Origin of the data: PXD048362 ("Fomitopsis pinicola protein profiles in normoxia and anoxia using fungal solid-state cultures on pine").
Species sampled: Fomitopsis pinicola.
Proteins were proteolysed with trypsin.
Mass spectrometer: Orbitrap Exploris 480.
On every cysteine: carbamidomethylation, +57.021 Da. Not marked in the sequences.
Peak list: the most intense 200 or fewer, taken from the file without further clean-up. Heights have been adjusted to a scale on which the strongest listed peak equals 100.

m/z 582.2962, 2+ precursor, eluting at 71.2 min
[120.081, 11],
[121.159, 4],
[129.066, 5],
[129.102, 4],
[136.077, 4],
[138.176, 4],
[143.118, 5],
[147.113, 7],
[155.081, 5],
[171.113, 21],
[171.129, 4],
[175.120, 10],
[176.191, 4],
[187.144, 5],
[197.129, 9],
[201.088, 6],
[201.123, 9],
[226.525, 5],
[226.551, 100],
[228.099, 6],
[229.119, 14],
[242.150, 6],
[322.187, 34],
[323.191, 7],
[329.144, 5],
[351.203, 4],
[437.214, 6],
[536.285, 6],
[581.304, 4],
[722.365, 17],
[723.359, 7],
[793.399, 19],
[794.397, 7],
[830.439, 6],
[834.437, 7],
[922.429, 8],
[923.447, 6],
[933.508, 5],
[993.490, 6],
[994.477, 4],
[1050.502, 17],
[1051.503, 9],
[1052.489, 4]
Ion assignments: y1 = 175.120, y2 = 322.187, y3 = 437.214, y4 = 536.285, y5 = 722.365, y6 = 793.399, y8 = 993.490, y9 = 1050.502, b2 = 171.113, b3 = 242.150, a2 = 143.118, internal GA = 129.066, internal AE = 201.088, internal GAEA = 329.144, imm. F = 120.081, y2 13C = 323.191, y6 13C = 794.397, y9 13C = 1051.503
Peptide: LGAEAWVDFR (confidence 99%)
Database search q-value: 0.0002 | Measured neutral mass: 1162.578 Da